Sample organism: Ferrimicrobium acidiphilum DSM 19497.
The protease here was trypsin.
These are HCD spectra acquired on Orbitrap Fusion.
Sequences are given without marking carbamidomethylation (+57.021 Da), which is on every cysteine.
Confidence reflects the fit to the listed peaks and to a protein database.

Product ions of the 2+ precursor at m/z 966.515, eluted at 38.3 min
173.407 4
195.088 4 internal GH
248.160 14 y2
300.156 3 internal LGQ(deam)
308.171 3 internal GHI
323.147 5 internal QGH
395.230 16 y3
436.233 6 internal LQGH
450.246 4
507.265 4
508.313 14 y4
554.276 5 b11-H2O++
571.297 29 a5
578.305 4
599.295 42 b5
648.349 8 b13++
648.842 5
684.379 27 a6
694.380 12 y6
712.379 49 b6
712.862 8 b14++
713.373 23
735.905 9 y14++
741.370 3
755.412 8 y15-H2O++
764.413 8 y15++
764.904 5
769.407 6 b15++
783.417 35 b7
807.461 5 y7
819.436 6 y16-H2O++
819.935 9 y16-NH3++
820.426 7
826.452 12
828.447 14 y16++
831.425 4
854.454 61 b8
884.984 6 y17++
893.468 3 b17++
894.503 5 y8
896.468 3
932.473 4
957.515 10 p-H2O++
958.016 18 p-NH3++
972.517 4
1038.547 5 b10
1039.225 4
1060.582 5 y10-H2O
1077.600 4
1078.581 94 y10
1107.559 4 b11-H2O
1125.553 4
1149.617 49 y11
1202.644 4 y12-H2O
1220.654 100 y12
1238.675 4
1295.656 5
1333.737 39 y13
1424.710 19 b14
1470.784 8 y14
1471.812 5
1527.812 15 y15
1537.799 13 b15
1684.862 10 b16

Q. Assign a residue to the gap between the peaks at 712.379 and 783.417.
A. Measured gap 71.038 versus residue mass 71.037: a match to alanine (A).

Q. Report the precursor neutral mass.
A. In daltons, 1931.015, from (m/z − 1.00728) × 2.

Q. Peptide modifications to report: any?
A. Yes, record deamidation on Q14.

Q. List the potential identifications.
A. {"YLQGHIAAPSSLGQ(deam)LFTK": "98%"}

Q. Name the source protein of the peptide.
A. Penicillin-binding protein A (pbpA, A0A0D8FUB7), residues 108 to 125.

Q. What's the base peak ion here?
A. The signal at m/z 1220.654 corresponds to y12, namely the last 12 residues (AAPSSLGQLFTK), charge 1+.

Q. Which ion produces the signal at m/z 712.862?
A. mz=712.862; ion=b14++; description=the first 14 residues (YLQGHIAAPSSLGQ), charge 2+